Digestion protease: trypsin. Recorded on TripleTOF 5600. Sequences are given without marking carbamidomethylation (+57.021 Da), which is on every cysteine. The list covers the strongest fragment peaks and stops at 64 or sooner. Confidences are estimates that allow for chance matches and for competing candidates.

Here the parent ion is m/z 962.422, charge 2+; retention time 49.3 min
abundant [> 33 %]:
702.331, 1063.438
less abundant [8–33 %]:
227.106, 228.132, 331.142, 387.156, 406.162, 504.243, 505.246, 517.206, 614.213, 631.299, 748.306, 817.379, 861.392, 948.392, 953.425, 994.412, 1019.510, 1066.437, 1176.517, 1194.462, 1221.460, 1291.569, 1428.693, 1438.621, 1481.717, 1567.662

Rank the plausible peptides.
VQEEFDIDMDAPETER, near certain

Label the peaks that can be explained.
631.299 is y_5, 702.331 is y_6 +A, 817.379 is y_7 +D, 948.392 is y_8 +M, 1063.438 is y_9 +D, 1176.517 is y_10 +I, 1291.569 is y_11 +D, 1438.621 is y_12 +F, 1567.662 is y_13 +E, 228.132 is b_2 +VQ, 748.306 is b_6, 861.392 is b_7 +I, 953.425 is parent-H2O^2, 406.162 is internal EEF

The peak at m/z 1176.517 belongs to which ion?
The ion y_10 gives the peak at m/z 1176.517; it corresponds to the last 10 residues (IDMDAPETER), charge 1+.

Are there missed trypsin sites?
Missed sites: 0.

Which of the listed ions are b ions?
b2, b6 and b7.